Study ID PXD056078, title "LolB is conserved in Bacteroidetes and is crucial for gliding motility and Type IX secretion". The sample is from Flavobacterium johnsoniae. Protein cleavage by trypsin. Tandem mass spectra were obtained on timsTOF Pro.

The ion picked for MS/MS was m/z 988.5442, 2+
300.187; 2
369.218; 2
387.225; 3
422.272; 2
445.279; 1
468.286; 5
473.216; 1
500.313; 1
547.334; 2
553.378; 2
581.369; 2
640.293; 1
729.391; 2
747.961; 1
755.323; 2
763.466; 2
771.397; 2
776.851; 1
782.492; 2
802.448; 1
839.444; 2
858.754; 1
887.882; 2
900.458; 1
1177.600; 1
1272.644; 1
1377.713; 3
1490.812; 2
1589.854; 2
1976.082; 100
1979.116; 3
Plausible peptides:
1. SVISVITVNFNDKNGLQK, 0.90
Modifications: none; Formula: C87H146N24O28; Monoisotopic mass: 1975.0738 Da; Error: +0.0 ppm; Cleavages seen: 7 of 17; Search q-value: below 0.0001; Organism: Flavobacterium johnsoniae; Precursor neutral mass: 1975.074 Da; Residues the ladder does not order: S1-I3, T7-V8, N9-N11, D12-N14, G15-K18
Identified fragments:
y4 445.279
y7 802.448
y10 1177.600
y12 1377.713
y13 1490.812
y14 1589.854
b3 300.187
b4 387.225
b4-H2O 369.218
b5-H2O 468.286
b6-H2O 581.369
b12-NH3 1272.644
p 1976.082